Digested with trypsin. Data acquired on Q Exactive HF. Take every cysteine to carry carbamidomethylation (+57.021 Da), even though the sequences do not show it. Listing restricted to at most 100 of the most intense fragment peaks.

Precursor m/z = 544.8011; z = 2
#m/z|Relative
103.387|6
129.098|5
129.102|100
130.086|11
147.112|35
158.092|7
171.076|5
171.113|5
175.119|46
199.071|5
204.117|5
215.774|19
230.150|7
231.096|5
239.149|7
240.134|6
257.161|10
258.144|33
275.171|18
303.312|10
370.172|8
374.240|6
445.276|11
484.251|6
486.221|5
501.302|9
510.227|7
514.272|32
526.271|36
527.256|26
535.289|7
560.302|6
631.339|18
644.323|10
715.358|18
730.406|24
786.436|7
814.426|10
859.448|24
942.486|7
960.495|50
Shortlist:
1) KTEVADAVQK	99%
Bond coverage: 9 of 9
Peak identities: 129.102 -> y1-H2O, 130.086 -> y1-NH3, 147.112 -> y1, 171.113 -> int VA, 230.150 -> b2, 231.096 -> int TE, 257.161 -> y2-H2O, 258.144 -> y2-NH3, 275.171 -> y2, 374.240 -> y3, 445.276 -> y4, 560.302 -> y5, 631.339 -> y6, 644.323 -> b6, 715.358 -> b7, 730.406 -> y7, 786.436 -> a8, 814.426 -> b8, 859.448 -> y8, 942.486 -> b9, 960.495 -> y9